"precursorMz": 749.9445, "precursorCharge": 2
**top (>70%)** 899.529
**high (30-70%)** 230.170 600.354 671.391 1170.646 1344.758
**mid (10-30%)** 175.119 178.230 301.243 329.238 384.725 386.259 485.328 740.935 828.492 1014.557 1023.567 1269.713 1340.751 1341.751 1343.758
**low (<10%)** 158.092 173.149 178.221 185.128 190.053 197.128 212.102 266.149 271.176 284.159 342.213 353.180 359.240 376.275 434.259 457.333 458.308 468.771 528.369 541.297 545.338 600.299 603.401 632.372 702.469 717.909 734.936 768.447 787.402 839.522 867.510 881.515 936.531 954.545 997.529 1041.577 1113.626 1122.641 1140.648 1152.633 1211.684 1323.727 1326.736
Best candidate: (+229.16)-VGVDAPVSSVALR
Match probability: 0.99
Alternative assignments: none
PTMs: a TMT 6/10/11-plex tag on the N-terminus | Elemental formula: C63[13C]4H116N17[15N]O20 | Error: +1.8 ppm | Bonds covered: 12 of 12 | Protein: Regucalcin (Rgn, Q03336) | Residues: 52-64 | Protein's organism: Rattus norvegicus | Stretches of unproven order: none
Ions assigned:
ion	m/z
y(1)	175.119
y(3)	359.240
y(4)	458.308
y(5)	545.338
y(6)	632.372
y(8)	828.492
y(9)	899.529
y(10)	1014.557
y(11)	1113.626
y(12)	1170.646
b(1)	329.238
b(2)	386.259
b(3)	485.328
b(4)	600.354
b(5)	671.391
b(6)	768.447
b(7)	867.510
b(8)	954.545
b(9)	1041.577
b(10)	1140.648
b(11)	1211.684
y(1)-NH3	158.092
y(2)-NH3	271.176
y(3)-NH3	342.213
y(9)-H2O	881.515
y(10)-NH3	997.529
y(12)-H2O	1152.633
b(8)-H2O	936.531
b(9)-H2O	1023.567
b(10)-H2O	1122.641
a(1)	301.243
a(3)	457.333
a(7)	839.522
precursor-H2O++	740.935
int. AL	185.128
int. PV	197.128
int. PVS-H2O	266.149
int. PVS	284.159
int. PVSSVA	541.297
tag ion	230.170

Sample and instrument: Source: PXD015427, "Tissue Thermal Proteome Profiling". The sample is from Rattus norvegicus. Proteins were proteolysed with trypsin. Mass spectrometer Q Exactive, fragmentation HCD.